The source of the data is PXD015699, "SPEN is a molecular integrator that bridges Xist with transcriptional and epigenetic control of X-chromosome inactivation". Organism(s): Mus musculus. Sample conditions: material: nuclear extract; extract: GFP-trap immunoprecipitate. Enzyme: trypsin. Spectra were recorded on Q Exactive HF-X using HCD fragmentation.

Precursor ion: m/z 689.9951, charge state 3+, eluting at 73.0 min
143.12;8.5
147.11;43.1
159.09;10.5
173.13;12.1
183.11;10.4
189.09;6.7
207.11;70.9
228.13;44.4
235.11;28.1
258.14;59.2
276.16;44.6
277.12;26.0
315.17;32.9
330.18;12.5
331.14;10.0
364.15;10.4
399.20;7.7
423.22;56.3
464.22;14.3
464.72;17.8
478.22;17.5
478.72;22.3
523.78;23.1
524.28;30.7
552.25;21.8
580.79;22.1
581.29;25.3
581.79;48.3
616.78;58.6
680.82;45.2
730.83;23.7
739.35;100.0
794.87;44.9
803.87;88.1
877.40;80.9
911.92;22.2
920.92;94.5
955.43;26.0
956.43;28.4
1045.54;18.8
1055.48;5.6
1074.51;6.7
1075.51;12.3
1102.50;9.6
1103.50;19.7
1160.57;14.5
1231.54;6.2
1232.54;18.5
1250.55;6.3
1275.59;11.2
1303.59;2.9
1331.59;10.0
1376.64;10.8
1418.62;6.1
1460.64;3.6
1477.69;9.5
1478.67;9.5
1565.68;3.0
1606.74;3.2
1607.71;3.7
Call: GGLSFETTDDSLREHFEK
Certainty: 99%
Lower-ranked matches: n/a
Calculated mass: 2066.9545 Da
Mass error: +4.3 ppm
Share of listed intensity explained: 64%
Order taken from the database: G1-L3, S11-H15
Fragment annotation: y(12)^2 = 739.35 | y(15)^2 = 920.92 | y(13)^2 = 803.87 | y(14)^2 = 877.40 | SF-28 internal = 207.11 | y(2)-18 = 258.14 | y(3) = 423.22 | y(13)-18^2 = 794.87 | y(2) = 276.16 | b(3) = 228.13 | y(1) = 147.11 | b(4) = 315.17 | SF internal = 235.11 | FE internal = 277.12 | y(9)^2+i = 581.29 | y(12)-17^2 = 730.83 | y(15)-18^2 = 911.92 | y(9)^2 = 580.79 | y(8) = 1045.54 | y(9) = 1160.57 | y(10) = 1275.59 | y(11) = 1376.64 | SFE internal = 364.15 | y(12) = 1477.69 | y(13) = 1606.74